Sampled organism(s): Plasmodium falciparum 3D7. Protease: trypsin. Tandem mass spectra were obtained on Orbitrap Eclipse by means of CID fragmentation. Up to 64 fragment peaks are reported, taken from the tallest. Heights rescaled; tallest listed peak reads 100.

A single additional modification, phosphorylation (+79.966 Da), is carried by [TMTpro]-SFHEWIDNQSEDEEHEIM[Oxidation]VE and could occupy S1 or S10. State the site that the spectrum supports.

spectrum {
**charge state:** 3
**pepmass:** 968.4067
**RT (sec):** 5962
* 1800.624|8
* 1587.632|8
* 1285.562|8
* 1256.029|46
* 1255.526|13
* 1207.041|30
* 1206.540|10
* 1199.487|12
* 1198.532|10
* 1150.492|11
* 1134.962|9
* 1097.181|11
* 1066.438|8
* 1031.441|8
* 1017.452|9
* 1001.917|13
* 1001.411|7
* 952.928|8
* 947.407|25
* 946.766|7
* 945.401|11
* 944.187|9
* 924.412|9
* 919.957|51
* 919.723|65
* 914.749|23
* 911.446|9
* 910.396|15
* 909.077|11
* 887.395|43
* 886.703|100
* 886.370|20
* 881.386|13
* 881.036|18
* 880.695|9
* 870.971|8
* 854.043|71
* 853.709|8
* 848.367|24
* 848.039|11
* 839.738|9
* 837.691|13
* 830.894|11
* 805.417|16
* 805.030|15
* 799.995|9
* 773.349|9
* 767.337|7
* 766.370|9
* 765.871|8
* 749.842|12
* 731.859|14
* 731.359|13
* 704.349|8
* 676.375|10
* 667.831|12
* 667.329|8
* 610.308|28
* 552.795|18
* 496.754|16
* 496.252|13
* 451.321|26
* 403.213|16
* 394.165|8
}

S10 accounts for b4++ at 403.213, b6++ at 552.795 and b7++ at 610.308, which S1 cannot do. Site assignment: S10 ([TMTpro]-SFHEWIDNQS[Phospho]EDEEHEIM[Oxidation]VE).

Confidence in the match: high, 99%
Annotation:
ion	m/z
y3	394.17
y6	773.35
y8	1031.44
b3	676.38
b4	805.42
b4++	403.21
b5++	496.25
b6++	552.80
b7++	610.31
b8++	667.33
b9++	731.36
b13++	1001.41
b17++	1255.53
b10-H3PO4++	765.87
b17-H3PO4++	1206.54
b5++ 13C	496.75
b8++ 13C	667.83
b9++ 13C	731.86
b10-H3PO4++ 13C	766.37
b13++ 13C	1001.92